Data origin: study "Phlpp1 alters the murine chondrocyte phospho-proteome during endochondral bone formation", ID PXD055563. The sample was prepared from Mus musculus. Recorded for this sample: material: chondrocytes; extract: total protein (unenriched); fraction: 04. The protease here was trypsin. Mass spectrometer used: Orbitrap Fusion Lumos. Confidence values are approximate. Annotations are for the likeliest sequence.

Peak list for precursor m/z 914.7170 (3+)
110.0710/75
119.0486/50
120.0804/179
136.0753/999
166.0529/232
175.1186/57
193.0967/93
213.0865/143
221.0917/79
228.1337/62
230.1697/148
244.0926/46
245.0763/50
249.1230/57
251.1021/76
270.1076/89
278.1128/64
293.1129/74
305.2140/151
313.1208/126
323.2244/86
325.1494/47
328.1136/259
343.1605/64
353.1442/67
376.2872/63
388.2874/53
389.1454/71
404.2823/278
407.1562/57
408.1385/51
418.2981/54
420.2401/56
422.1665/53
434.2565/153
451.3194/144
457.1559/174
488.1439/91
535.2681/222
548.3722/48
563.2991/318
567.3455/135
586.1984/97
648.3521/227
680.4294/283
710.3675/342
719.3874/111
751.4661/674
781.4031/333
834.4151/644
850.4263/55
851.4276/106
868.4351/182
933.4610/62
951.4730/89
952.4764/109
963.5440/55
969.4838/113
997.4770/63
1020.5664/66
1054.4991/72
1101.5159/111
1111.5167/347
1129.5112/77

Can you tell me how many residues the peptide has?
A total of 21 residues.

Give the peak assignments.
immonium Y 136.08 | b5+ 834.42 | b8+ 1111.52 | y1+ 166.05 | b3+ 648.35 | b2+ 535.27 | immonium F 120.08 | tag ion 305.21 | y2+ 313.12 | a6+ 969.48 | b4+ 719.39 | b7+ 1054.50 | int(VQD) 343.16 | int(YGG) 278.11 | b6+ 997.48 | int(QDY) 407.16 | y2-CH4SO+ 249.12 | b1+ 420.24 | int(DYE) 408.14 | int(EGG) 244.09

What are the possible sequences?
[TMTpro]-DDLADYGGYEGGYVQDYEDFM[Oxidation]
Reliability: 99%

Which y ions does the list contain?
y1 and y2.